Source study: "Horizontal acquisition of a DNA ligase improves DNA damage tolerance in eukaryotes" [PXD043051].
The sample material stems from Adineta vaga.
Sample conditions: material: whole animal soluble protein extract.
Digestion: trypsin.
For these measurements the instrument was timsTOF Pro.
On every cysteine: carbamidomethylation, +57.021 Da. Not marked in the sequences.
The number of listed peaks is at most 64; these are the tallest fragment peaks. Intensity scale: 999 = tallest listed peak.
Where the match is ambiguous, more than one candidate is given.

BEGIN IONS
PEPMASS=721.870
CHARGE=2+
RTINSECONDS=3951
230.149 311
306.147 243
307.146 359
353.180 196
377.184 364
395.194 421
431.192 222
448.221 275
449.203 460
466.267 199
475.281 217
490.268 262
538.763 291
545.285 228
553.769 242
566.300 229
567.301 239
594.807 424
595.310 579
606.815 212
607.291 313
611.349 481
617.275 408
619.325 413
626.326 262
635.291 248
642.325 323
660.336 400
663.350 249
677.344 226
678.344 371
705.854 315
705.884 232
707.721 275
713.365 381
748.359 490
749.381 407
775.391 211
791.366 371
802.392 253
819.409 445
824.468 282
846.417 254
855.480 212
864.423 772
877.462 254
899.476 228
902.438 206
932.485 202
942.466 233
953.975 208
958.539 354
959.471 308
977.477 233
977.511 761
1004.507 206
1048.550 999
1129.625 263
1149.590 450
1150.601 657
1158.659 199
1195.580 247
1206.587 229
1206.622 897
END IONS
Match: TKPYSTWIATGFA [very likely]; else TKPYSTWLATGFA [long shot]
Modifications: none
Calculated monoisotopic mass: 1441.7242 Da
Bond coverage: 9 of 12
Measured neutral mass: 1441.725 Da
Residues whose order the peaks leave open: T1-K2, P3-Y4, S5-T6
Interpreted peaks, assuming the first: y(4) 395.194, b(2) 230.149, b(4) 490.268, b(6) 678.344, b(7) 864.423, b(8) 977.511, b(9) 1048.550, b(10) 1149.590, b(11) 1206.622, b(12)²⁺ 677.344, y(4)-H2O 377.184, y(5)-H2O 448.221, y(11)-H2O 1195.580, b(6)-H2O 660.336, b(7)-H2O 846.417, b(10)-H2O²⁺ 566.300, b(11)-H2O²⁺ 594.807, precursor-NH3²⁺ 713.365, int. TGF 306.147, int. PYST 449.203, b(11)-H2O²⁺+i 595.310